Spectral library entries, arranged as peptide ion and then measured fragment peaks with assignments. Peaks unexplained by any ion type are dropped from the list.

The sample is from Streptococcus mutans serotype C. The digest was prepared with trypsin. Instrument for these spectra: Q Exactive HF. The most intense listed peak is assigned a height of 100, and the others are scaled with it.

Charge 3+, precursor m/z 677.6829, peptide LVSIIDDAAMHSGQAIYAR
173.128 52 internal SI-CO
175.120 8 y1
185.165 100 a2
201.125 21 internal SI
213.160 34 b2
282.180 43 b3-H2O
300.194 11 b3
373.133 11 internal DDAA
409.219 12 y3
593.339 8 y5
753.342 7 y14++
753.839 10 y14++ M+1
778.417 32 y7
809.885 22 y15++
865.456 54 y8
909.933 13 y17++
1002.513 56 y9
1133.547 25 y10
1204.583 11 y11
1275.607 11 y12
1390.635 8 y13
1505.676 13 y14
Estimated probability: 99%

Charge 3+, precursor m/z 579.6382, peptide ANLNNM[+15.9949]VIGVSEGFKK
120.081 4 immonium F
129.102 33 y1-H2O
147.113 7 y1
158.092 7 a2
169.061 21 b2-NH3
186.087 49 b2
200.140 6 internal NL-CO
217.081 4 internal SE
228.134 7 internal NL
229.093 6 internal NN
262.086 13 internal NM[+15.9949]
274.103 5 internal SEG
275.208 11 y2
276.171 4 internal FK
299.172 3 b3
342.177 4 internal NLN
348.189 5 y6++
361.152 7 internal NM[+15.9949]V
376.128 13 internal NNM[+15.9949]
426.235 4 y8++
475.195 7 internal NNM[+15.9949]V
479.298 22 y4
482.777 4 y9++
489.213 6 internal LNNM[+15.9949]
510.229 4 b5-NH3
527.260 7 b5
608.341 8 y5
657.265 10 b6-NH3
662.847 6 y12++
674.292 10 b6
695.373 52 y6
719.867 5 y13++
756.334 9 b7-NH3
773.361 5 b7
776.413 4 y14++
794.443 13 y7
851.462 100 y8
964.546 60 y9
1063.613 20 y10
1210.650 4 y11
Estimated probability: 99%

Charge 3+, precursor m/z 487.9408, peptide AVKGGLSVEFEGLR
102.056 35 immonium E
120.081 72 immonium F
141.102 9 b3-H2O++
143.118 26 a2
158.093 11 y1-NH3
171.113 15 b2
175.119 46 y1
186.124 6 internal KG
201.124 11 internal LS
228.135 4 internal GGL
229.119 13 internal VE
249.124 19 internal EF-CO
259.108 13 internal EF-H2O
277.118 10 internal EF
288.204 4 y2
315.166 4 internal GGLS
328.198 6 y3-NH3
334.139 4 internal FEG
345.224 75 y3
356.230 10 b4
456.255 10 y4-H2O
474.266 54 y4
526.335 5 b6
595.360 22 b7-H2O
613.365 27 b7
621.335 100 y5
712.433 4 b8
732.369 24 y6-H2O
750.376 68 y6
841.467 5 b9
849.435 5 y7
Estimated probability: 99%